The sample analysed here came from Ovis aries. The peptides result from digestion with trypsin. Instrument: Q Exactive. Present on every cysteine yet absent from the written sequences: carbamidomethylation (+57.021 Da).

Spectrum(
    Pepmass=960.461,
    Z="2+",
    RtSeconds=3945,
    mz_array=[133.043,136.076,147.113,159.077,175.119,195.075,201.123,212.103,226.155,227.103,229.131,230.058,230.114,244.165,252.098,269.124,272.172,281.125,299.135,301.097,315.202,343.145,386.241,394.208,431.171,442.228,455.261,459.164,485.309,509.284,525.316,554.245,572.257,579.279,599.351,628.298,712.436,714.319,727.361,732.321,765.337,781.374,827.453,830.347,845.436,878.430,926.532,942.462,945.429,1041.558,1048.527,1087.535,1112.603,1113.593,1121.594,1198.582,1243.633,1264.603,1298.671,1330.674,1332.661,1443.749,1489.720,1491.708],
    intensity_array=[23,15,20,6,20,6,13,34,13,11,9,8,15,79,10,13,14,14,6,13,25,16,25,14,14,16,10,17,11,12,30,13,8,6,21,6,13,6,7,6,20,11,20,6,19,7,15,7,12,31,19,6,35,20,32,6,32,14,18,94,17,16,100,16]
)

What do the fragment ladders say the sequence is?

The neutral mass calculated from the precursor m/z 960.461 and charge 2+ is 1918.907 Da.

y ladder, starting at 19.018 for water plus a proton, read from the C-terminus:
y1 147.113: +128.095 = K
y2 244.165: +97.052 = P
y3 315.202: +71.037 = A
y4 386.241: +71.039 = A
y5 485.309: +99.068 = V
y6 599.351: +114.042 = N
y7 712.436: +113.085 = L/I
y9 926.532: +214.096 = a gap that fits D + V (order open)
y10 1041.558: +115.026 = D
y11 1112.603: +71.045 = A
y12 1243.633: +131.030 = M
y13 1330.674: +87.041 = S
y14 1443.749: +113.075 = L/I
Last y ion to whole peptide (MH+): 476.17 = a gap, not read here

That gives (476.17 Da)LSMAD(214.096 Da)LNVAAPK; these steps do not settle the rest. L is written for L/I.

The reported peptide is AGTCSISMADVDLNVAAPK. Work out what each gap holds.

476.17 Da is AGTC[Carbamidomethyl]S, whose residues add up to 476.169.
214.096 Da is VD, whose residues add up to 214.095.
Total: 1918.913 Da calculated, 1918.907 Da from the precursor.

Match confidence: 0.99
Fragment assignments:
1330.67,y13
244.17,y2
1112.60,y11
212.10,b3-H2O
1243.63,y12
1041.56,y10
386.24,y4
315.20,y3
133.04,immonium C(cam)
599.35,y6
147.11,y1
459.16,b5-H2O
1443.75,y14
442.23,internal VDLN
230.11,b3
926.53,y9
712.44,y7
201.12,internal SI
226.16,y2-H2O
485.31,y5
455.26,y9-NH3(2+)
159.08,internal GT
Likely interfering peptide: NPGYPQSEGLLGECMIR, 2+, precursor 960.95. Ions: y1 175.12, b3 269.12, y6 765.34, y9 1048.53, y11 1264.60, y13 1489.72